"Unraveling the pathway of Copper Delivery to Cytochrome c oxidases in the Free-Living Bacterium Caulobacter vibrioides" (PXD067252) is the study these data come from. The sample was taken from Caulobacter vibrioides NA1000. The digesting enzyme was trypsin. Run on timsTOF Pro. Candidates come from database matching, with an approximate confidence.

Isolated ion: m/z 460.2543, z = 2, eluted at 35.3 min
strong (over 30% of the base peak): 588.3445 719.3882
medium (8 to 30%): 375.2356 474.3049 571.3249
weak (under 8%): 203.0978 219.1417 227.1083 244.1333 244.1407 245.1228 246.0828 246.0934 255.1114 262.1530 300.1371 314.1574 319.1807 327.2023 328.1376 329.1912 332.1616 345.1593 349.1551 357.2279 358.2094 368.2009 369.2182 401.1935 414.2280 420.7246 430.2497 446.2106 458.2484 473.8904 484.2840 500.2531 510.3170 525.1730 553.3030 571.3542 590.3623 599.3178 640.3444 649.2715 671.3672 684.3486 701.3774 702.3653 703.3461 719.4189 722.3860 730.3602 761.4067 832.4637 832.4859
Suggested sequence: SLMNVLSR, probability 0.99
Mods: none
Formula: C38H70N12O12S
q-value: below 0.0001
From protein: 2-oxoglutarate dehydrogenase E1 component (sucA, A0A0H3C4B5)
Location: 908-915
Measured neutral mass: 918.494 Da
Explained peaks: y2-H2O at 244.1407, y2-NH3 at 245.1228, MN internal at 246.0934, y2 at 262.1530, b3-H2O at 314.1574, NVL internal at 327.2023, b3 at 332.1616, MNV internal at 345.1593, y3-H2O at 357.2279, y3-NH3 at 358.2094, y3 at 375.2356, b4 at 446.2106, y4 at 474.3049, y5-NH3 at 571.3249, y5 at 588.3445, b6-H2O at 640.3444, y6-H2O at 701.3774, y6-NH3 at 702.3653, y6 at 719.3882, y7 at 832.4637